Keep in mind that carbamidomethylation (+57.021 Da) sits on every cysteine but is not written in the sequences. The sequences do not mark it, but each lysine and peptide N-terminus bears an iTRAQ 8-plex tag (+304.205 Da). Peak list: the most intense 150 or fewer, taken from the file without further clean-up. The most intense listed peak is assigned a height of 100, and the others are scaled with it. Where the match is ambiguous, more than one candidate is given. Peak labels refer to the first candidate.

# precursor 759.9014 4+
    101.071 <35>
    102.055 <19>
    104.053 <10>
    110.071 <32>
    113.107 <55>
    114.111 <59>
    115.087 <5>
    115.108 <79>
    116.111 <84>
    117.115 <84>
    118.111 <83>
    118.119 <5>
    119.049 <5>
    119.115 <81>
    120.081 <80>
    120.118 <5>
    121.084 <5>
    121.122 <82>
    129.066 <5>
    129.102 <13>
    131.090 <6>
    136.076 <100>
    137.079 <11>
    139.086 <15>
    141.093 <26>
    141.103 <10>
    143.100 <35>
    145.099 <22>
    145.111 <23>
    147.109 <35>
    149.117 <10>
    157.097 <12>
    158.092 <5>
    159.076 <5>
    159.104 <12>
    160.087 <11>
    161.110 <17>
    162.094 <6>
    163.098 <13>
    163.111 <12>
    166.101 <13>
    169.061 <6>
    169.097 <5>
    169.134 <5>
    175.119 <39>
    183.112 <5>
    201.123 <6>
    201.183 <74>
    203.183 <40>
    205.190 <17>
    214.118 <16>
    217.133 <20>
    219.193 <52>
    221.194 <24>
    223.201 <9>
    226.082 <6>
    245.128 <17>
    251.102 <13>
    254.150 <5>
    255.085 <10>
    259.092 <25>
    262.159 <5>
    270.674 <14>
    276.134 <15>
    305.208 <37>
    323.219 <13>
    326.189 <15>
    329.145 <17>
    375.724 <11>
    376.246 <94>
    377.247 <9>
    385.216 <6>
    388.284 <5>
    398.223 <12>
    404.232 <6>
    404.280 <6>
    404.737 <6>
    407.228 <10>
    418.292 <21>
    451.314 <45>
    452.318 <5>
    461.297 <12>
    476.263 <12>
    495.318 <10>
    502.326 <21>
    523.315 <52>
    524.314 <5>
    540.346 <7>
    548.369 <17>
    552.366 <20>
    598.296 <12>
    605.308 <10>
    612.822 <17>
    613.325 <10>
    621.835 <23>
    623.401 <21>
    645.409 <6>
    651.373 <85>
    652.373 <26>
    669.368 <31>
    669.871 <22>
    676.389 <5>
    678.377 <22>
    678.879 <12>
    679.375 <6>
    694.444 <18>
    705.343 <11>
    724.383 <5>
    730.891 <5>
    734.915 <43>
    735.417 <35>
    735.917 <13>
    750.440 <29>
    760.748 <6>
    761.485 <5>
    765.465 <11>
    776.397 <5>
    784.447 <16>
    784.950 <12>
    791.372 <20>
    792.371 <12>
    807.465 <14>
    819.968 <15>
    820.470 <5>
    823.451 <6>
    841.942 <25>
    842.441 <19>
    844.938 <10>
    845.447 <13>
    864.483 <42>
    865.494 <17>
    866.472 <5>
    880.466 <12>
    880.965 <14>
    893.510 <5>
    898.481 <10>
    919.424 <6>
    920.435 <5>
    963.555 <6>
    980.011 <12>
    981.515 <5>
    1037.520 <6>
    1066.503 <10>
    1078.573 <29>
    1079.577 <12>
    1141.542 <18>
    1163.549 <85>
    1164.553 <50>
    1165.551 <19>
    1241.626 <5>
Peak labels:
- y1 +R, 175.119
- y4 +VMA, 476.263
- y5 +E, 605.308
- y7 +GE, 791.372
- y8 +Q, 919.424
- y9 +F, 1066.503
- y10 +P, 1163.549
- y12 2+ +SK, 841.942
- y13 2+ +I, 898.481
- y14 2+ +Y, 980.011
- y15 2+ +D, 1037.520
- b1 +A, 376.246
- b2 +F, 523.315
- b3 +Q, 651.373
- b4 +V, 750.440
- b5 +G, 807.465
- b6 +G, 864.483
- b7 +V, 963.555
- b8 +D, 1078.573
- b9 +Y, 1241.626
- y1-NH3, 158.092
- a2, 495.318
- internal VGG, 214.118
- internal GGVD, 329.145
- imm(Q), 101.071
- imm(E), 102.055
- imm(M), 104.053
- imm(Y), 136.076
- tag reporter, 113.107
- tag reporter, 114.111
- tag reporter, 115.108
- tag reporter, 116.111
- tag reporter, 117.115
- tag reporter, 118.111
- tag reporter, 118.119
- tag reporter, 119.115
- tag reporter, 120.118
- tag reporter, 121.122
- imm(Y) isotope, 137.079
- b1 isotope, 377.247
- b2 isotope, 524.314
- b3 isotope, 652.373
- y7 isotope, 792.371
- y12 2+ isotope, 842.441
- b6 isotope, 865.494
- y8 isotope, 920.435
- b8 isotope, 1079.577
- y10 isotope, 1164.553
- y10 2nd isotope, 1165.551
Sequence: AFQVGGVDYISKPFQGEEVMAR (99%)
PTMs: only the fixed ones | Elemental formula: C123[13C]14H214N34[15N]2O39S | Theoretical neutral mass: 3035.6000 Da | Explained intensity: 51% | Bonds covered: 17 of 21 | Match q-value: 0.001 | Protein match: histidine kinase (MAE_37480, B0JNZ0) | Taxon: Microcystis aeruginosa

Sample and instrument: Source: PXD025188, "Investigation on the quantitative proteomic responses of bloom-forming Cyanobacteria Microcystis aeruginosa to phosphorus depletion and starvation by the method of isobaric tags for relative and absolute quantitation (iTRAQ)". Sample from Microcystis aeruginosa. Sample details: strain: FACHB-905; material: cells; medium: BG-11 with varied phosphorus; time: 7 days; mixed conditions: phosphorus 5.4 mg/L (2 replicates), 0.054 mg/L (3 replicates), 0 mg/L (3 replicates); fraction: SCX fraction 10. Digest: trypsin. Which instrument and fragmentation? Q Exactive HF and HCD.